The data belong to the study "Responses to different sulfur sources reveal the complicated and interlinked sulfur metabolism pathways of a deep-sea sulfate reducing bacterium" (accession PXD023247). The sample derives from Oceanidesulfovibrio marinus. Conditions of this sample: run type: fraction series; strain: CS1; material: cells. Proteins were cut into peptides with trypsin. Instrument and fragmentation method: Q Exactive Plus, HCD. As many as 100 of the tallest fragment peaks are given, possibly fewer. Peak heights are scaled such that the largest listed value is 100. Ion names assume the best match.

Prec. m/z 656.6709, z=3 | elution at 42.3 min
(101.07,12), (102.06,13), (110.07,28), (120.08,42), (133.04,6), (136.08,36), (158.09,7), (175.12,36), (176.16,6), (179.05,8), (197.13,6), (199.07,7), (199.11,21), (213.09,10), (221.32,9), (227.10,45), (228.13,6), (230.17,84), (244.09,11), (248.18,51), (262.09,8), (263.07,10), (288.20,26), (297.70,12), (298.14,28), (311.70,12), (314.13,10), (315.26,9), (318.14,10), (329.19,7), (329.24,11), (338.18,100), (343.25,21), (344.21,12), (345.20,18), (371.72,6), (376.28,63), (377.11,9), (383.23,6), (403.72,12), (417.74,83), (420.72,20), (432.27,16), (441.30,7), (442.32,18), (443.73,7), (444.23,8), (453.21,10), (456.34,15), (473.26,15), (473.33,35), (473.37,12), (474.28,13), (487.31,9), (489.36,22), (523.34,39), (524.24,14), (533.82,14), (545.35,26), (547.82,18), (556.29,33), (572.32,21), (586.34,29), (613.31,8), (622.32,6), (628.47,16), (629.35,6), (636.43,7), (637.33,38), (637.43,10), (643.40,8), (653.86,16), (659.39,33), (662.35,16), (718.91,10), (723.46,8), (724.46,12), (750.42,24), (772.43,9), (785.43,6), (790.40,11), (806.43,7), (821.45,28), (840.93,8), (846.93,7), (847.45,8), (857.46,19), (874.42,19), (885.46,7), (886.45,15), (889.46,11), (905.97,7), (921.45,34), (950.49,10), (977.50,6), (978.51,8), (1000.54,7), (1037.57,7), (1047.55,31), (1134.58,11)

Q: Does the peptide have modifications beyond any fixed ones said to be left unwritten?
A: Yes. To report: a TMT 6/10/11-plex tag on the N-terminus and oxidation on M5.

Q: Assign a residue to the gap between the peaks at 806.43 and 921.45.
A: Observed 115.02, residue mass 115.03, matched to aspartate (D).

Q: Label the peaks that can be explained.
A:
- 102.06: E immonium
- 136.08: Y immonium
- 158.09: y1-NH3
- 175.12: y1
- 230.17: intact tag
- 298.14: int. PEA
- 338.18: y2
- 377.11: int. NM(ox)D
- 432.27: b2
- 453.21: y3
- 524.24: y4
- 545.35: b3
- 637.33: y5
- 659.39: b4
- 750.42: y6
- 806.43: b5
- 821.45: y7
- 857.46: b6-CH4SO
- 921.45: b6
- 950.49: y8
- 1047.55: y9

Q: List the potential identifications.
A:
1) (tmt)-TTLNM(ox)DPEAIIADYR (confident)

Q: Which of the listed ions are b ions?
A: b2, b3, b4, b5 and b6.

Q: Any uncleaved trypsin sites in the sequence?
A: Missed sites: 0.

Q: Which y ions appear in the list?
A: y1, y2, y3, y4, y5, y6, y7, y8 and y9.